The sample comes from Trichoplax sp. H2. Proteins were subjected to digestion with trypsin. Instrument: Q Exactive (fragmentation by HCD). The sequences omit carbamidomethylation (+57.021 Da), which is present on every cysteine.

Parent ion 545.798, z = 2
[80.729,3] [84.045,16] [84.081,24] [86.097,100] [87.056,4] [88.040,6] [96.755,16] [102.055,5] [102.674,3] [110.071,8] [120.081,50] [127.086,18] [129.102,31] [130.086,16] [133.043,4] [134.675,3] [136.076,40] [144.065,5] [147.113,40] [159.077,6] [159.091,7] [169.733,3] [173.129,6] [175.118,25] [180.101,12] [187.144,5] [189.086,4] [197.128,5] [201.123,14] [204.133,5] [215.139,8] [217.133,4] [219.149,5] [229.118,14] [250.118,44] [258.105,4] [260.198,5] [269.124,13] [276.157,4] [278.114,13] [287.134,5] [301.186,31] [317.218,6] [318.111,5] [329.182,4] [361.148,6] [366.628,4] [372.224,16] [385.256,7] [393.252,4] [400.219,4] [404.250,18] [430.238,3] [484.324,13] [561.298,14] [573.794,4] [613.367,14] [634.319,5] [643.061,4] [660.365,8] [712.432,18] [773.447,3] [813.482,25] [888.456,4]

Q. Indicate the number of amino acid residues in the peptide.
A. Residue count: 9.

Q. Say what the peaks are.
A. 175.118 [y1 +R] | 385.256 [y3 +PL] | 484.324 [y4 +V] | 613.367 [y5 +E] | 712.432 [y6 +V] | 813.482 [y7 +T] | 278.114 [b2 +NY] | 361.148 [b3-H2O] | 87.056 [a1] | 250.118 [a2] | 84.045 [imm. E-H2O] | 86.097 [imm. L/I] | 102.055 [imm. E] | 136.076 [imm. Y]

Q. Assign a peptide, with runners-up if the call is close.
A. NYTVEVPLR
Confidence in the match: 0.99

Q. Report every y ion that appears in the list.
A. y1, y3, y4, y5, y6 and y7.

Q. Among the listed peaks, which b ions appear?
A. b2.